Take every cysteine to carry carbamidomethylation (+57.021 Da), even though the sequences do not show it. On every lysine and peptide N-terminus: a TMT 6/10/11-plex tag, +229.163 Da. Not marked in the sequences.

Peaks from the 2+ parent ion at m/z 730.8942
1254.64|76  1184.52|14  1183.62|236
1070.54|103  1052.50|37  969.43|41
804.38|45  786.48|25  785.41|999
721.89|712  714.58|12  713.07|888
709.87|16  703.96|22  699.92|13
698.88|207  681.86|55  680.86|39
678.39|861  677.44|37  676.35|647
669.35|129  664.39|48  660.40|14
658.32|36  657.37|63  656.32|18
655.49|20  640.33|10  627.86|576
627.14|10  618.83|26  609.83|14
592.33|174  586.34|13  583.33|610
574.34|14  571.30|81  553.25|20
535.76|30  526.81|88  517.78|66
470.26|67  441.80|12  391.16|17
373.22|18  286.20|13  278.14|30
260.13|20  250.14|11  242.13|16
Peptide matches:
- LNEAQPSTIATS (high, 99%)
PTMs: only the fixed ones
Formula: C59[13C]4H106N15[15N]O23
Error: +1.2 ppm
Cleavages seen: 7 of 11
From protein: Eukaryotic translation initiation factor 6 (EIF6, P56537)
Residues: 224-235
Species: Homo sapiens
Neutral mass: 1459.774 Da
Residues whose order the peaks leave open: L1-E3, P6-S7, T11-S12
What each peak is:
260.13 → y3-H2O
278.14 → y3
391.16 → y4
586.34 → b3
640.33 → b4-NH3
657.37 → b4
676.35 → y7
677.44 → y7 isotope
721.89 → precursor-H2O++
785.41 → b5
804.38 → y8
969.43 → b7
1052.50 → b8-H2O
1070.54 → b8
1183.62 → b9
1184.52 → b9 isotope
1254.64 → b10

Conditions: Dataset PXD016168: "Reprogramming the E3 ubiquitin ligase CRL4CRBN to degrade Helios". The specimen is from Homo sapiens. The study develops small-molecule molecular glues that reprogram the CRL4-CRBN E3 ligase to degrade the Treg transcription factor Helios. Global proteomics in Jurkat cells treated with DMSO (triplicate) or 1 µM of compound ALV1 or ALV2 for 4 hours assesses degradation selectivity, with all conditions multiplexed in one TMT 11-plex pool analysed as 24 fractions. Sample details: run type: fraction series; strain: Jurkat; material: cells; health: T-cell acute lymphoblastic leukemia cell line; time: 4 hours; tmt channels: vehicle (DMSO) x3, ALV1 1 µM, ALV2 1 µM; fraction: 5. Proteolysis: trypsin. Spectra were acquired by CID fragmentation; the instrument was Orbitrap Fusion Lumos. Fragment tolerance: 0.5 m/z.